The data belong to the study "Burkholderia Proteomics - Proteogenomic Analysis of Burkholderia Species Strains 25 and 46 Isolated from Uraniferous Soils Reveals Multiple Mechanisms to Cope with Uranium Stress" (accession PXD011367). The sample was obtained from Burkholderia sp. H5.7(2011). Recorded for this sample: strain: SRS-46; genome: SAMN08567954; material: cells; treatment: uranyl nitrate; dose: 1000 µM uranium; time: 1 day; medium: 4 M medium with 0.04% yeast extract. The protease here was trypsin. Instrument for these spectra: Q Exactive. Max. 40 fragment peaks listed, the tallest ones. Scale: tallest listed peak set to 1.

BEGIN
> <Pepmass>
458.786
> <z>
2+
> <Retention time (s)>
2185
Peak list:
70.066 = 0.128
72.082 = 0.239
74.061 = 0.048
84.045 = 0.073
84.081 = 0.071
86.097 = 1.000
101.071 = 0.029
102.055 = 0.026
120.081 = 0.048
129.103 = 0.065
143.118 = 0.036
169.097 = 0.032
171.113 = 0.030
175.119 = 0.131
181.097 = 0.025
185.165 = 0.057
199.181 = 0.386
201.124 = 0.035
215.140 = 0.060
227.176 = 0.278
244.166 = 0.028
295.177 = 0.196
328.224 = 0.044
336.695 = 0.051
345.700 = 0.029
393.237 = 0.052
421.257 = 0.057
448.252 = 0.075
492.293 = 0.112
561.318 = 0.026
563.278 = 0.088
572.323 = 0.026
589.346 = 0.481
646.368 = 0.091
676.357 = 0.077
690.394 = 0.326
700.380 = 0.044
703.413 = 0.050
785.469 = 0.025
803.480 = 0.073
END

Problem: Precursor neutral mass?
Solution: A neutral mass of 915.557 Da follows from (m/z − 1.00728) × 2.

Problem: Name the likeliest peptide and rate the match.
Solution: ILTPAFVR
Posterior probability: 99%

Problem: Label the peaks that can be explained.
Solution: 86.097: immonium L/I; 589.346: y5; 199.181: a2; 690.394: y6; 227.176: b2; 72.082: immonium V; 295.177: y5++; 175.119: y1; 70.066: immonium P; 492.293: y4; 803.480: y7; 215.140: int. LT; 421.257: y3; 393.237: y7-H2O++; 336.695: y6-H2O++; 74.061: immonium T; 120.081: immonium F; 328.224: b3; 169.097: int. PA; 345.700: y6++; 572.323: y5-NH3; 785.469: y7-H2O

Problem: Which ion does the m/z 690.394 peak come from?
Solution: The annotation at m/z 690.394 is y6, which stands for the last 6 residues (TPAFVR), charge 1+.

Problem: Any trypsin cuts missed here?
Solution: There are none.